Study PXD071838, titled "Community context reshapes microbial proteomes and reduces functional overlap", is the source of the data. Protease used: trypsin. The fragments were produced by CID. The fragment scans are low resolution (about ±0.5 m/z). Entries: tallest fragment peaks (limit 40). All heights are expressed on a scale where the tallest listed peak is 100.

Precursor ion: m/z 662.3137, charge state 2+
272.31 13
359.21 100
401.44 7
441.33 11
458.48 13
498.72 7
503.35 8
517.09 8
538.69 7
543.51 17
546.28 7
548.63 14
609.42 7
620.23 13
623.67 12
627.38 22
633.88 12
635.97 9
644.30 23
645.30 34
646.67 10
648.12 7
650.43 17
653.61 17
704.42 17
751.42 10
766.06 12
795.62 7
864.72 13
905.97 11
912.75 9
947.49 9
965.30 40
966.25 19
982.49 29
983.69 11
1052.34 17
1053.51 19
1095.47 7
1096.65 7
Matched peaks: 359.21 = y3; 965.30 = b8; 982.49 = y8; 966.25 = b8 iso1; 704.42 = y6; 653.61 = p-H2O^2; 1052.34 = b9; 548.63 = y9^2; 620.23 = b5; 272.31 = y2; 458.48 = y4; 441.33 = y4-NH3; 751.42 = b6; 947.49 = b8-H2O; 1095.47 = y9
Proposed sequence: N(deam)LIDYMDVSPR (prob. 0.98)
Molecular formula: C57H90N14O20S | Calculated monoisotopic mass: 1322.6177 Da | Mass error: -3.6 ppm | Share of listed intensity explained: 52% | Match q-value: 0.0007 | Protein: DNA-directed RNA polymerase subunit beta (rpoB, A0A1M5ZRY5)